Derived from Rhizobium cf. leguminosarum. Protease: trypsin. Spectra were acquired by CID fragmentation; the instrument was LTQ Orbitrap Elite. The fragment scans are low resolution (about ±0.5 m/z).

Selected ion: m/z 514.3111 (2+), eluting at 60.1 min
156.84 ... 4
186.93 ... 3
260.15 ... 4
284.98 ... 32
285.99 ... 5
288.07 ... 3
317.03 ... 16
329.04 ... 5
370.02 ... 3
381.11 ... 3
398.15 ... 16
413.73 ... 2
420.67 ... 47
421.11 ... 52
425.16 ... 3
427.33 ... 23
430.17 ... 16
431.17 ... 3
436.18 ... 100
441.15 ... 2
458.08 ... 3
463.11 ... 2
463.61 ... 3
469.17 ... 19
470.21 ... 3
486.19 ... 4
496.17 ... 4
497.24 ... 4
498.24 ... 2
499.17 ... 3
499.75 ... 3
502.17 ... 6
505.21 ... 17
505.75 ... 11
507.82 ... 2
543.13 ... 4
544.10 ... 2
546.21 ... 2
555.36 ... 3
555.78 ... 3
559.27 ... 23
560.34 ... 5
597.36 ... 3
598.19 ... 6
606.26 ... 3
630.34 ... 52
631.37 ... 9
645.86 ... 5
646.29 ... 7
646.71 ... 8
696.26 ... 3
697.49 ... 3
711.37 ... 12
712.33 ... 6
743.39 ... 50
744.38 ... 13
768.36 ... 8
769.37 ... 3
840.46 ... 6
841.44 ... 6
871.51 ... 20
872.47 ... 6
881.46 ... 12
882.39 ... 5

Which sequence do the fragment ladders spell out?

Taking the precursor at m/z 514.3111 with its charge of 2+, we get a neutral mass of 1026.608 Da.

Starting from water plus a proton (19.018), the y series reads from the C-terminus:
y2 260.15: +241.13 = a gap that fits K/Q + L/I (order open)
y3 317.03: +56.88 = G
y4 430.17: +113.14 = L/I
y5 559.27: +129.10 = E
y6 630.34: +71.07 = A
y7 743.39: +113.05 = L/I
y8 871.51: +128.12 = K/Q
MH+ exceeds the last y ion by 156.10, corresponding to a gap that fits R, or G + V (order open)

b ladder from the N-terminus, baseline proton = 1.007:
b? 284.98: +283.97 = a gap that fits F + H, or H + M(+15.99), or K/Q + R (order open)
b? 398.15: +113.17 = L/I
b? 469.17: +71.02 = A
b? 598.19: +129.02 = E
b? 711.37: +113.18 = L/I
b? 768.36: +56.99 = G
b? 881.46: +113.10 = L/I
The whole peptide (MH+ - H2O) lies 128.14 above the last b ion, matching K/Q

That gives <gap 156.10>(K/Q)LAELGL(K/Q); these steps do not settle the rest. Read L as L or I.

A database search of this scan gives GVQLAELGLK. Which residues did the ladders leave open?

156.10 Da is GV, whose residues add up to 156.090.
Peptide mass: 1026.607 Da (calculated).

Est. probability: 99%
Identified fragments: y2 260.15, b3 284.98, y3 317.03, b4-NH3 381.11, b4 398.15, y8-H2O++ 427.33, y4 430.17, y4 M+1 431.17, y8++ 436.18, b5 469.17, b5 M+1 470.21, precursor-H2O++ 505.21, y5 559.27, y5 M+1 560.34, b6 598.19, y6 630.34, y6 M+1 631.37, b7 711.37, b7 M+1 712.33, y7 743.39, y7 M+1 744.38, b8 768.36, b8 M+1 769.37, y8 871.51, y8 M+1 872.47, b9 881.46, b9 M+1 882.39